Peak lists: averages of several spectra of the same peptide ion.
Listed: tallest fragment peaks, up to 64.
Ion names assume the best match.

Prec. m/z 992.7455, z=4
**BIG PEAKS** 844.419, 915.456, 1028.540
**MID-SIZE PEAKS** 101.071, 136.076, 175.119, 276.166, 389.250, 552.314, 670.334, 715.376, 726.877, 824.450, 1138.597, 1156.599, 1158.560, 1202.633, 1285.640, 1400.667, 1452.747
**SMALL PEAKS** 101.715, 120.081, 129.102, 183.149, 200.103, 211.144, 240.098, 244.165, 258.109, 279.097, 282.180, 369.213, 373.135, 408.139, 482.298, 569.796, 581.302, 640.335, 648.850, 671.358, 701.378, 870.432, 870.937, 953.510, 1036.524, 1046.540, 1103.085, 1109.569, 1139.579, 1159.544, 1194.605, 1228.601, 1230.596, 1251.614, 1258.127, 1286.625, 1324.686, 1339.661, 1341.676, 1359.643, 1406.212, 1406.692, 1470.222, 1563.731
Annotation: 175.12 is y1, 276.17 is y2, 389.25 is y3, 552.31 is y4, 715.38 is y5, 844.42 is y6, 915.46 is y7, 1028.54 is y8, 1156.60 is y9, 1285.64 is y10, 1400.67 is y11, 1563.73 is y12, 211.14 is b2, 282.18 is b3, 369.21 is b4, 482.30 is b5, 1324.69 is b12, 1452.75 is b13, 726.88 is b13^2, 953.51 is b17^2, 1046.54 is b19^2, 1103.09 is b20^2, 1138.60 is b21^2, 1406.69 is b25^2, 569.80 is y9-H2O^2, 1194.61 is b22-NH3^2, 183.15 is a2, 240.10 is internal EQ-H2O, 258.11 is internal EQ, 279.10 is internal YD, 373.14 is internal DEQ, 408.14 is internal Q[+0.9840]YD, 640.34 is internal PLDKDA, 101.07 is immonium Q, 136.08 is immonium Y, 1286.63 is y10 M+1
Call: LPASILVHENSYQPLDKDALAQ[+0.9840]YDEQLAEYYLTR (0.90); alternatively LPASILVHEN[+0.9840]SYQPLDKDALAQYDEQLAEYYLTR (0.10)
The fragments leave the site open.
Modifications: deamidation on Q22; Formula: C179H271N43O59; Calculated mass: 3966.9527 Da; Matched intensity: 75%; Bonds covered: 22 of 33; Order not shown by the fragments: L1-P2, L6-Y12, P14-K17, D18-A19

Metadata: The sample is from Escherichia coli. The experiment used HCD for fragmentation.